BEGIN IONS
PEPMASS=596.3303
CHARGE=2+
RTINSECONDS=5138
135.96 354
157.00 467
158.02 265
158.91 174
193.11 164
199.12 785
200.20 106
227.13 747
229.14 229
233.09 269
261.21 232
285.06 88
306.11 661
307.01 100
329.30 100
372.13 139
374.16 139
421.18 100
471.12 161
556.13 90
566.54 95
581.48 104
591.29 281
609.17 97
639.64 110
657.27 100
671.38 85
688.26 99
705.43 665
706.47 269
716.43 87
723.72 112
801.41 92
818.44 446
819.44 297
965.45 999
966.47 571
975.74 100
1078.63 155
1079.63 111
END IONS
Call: ILFLNGLDMR, 99%
Molecular formula: C54H90N14O14S | Calculated mass: 1190.6482 Da | Intensity explained: 67% | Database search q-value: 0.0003 | Source protein: Delphilin (Grid2ip, Q0QWG9) | Location: 310-319 | Protein's organism: Mus musculus | Observed mass: 1190.646 Da | Order taken from the database: G6-L7, M9-R10
What each peak is:
306.11  y2
421.18  y3
591.29  y5
705.43  y6
818.44  y7
965.45  y8
1078.63  y9
227.13  b2
374.16  b3
157.00  y1-H2O
688.26  y6-NH3
801.41  y7-NH3
199.12  a2
706.47  y6 isotope
819.44  y7 isotope
966.47  y8 isotope
1079.63  y9 isotope

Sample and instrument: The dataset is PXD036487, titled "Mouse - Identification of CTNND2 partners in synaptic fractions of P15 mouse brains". The sample was sourced from Mus musculus. The study seeks binding partners of the synaptic protein CTNND2 (delta-catenin) in developing synapses. Synaptic membrane fractions from postnatal day 15 mouse brains were immunoprecipitated with an anti-CTNND2 antibody or control rabbit IgG, and the bound proteins were identified by LC-MS/MS. Conditions of this sample: strain: Swiss; material: brain synaptic membrane fraction; time: postnatal day 15. Digest: trypsin. MS instrument: Orbitrap Fusion | fragmentation: HCD. Fragment masses are of low resolution, good to about 0.5 m/z.